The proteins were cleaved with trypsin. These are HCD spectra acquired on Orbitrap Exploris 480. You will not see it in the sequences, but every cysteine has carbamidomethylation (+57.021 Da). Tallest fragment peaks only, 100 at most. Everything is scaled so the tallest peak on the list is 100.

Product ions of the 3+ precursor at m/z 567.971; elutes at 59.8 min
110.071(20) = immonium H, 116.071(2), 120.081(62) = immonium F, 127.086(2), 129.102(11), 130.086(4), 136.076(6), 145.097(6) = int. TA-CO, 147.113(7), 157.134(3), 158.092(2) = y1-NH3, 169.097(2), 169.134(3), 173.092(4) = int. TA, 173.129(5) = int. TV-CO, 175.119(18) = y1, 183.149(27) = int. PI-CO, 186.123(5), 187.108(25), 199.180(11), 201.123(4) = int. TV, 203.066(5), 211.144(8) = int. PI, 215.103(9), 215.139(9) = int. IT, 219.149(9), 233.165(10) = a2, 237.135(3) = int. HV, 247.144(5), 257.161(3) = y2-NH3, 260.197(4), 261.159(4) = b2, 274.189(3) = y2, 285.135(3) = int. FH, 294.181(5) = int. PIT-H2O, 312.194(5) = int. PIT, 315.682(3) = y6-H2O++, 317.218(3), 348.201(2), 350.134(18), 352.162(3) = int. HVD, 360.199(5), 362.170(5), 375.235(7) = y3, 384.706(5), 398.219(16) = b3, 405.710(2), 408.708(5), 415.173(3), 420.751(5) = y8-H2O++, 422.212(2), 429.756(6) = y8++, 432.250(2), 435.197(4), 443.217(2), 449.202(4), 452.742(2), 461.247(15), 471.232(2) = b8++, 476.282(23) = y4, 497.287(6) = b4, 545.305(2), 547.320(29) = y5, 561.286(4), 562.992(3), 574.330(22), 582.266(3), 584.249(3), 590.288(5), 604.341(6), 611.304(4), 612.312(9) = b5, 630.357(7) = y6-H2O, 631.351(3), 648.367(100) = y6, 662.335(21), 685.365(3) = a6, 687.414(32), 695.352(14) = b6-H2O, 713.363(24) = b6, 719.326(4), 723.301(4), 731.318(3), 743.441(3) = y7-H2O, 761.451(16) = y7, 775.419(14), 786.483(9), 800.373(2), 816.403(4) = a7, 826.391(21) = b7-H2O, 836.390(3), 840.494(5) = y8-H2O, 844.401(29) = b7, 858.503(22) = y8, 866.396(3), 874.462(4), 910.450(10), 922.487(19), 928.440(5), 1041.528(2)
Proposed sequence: IFHVDTMPITATTVR (99%)
Molecular formula: C76H124N20O22S; Share of listed intensity explained: 59%; Bond coverage: 13 of 14; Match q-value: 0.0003; Observed mass: 1700.891 Da
Further peaks fit a co-eluting peptide: DVFLTEDGLK, 2+, precursor 568.80. Ions: 147.11 y1 | 215.10 b2 | 260.20 y2 | 317.22 y3 | 362.17 b3 | 561.29 y5 | 662.34 y6 | 775.42 y7 | 922.49 y8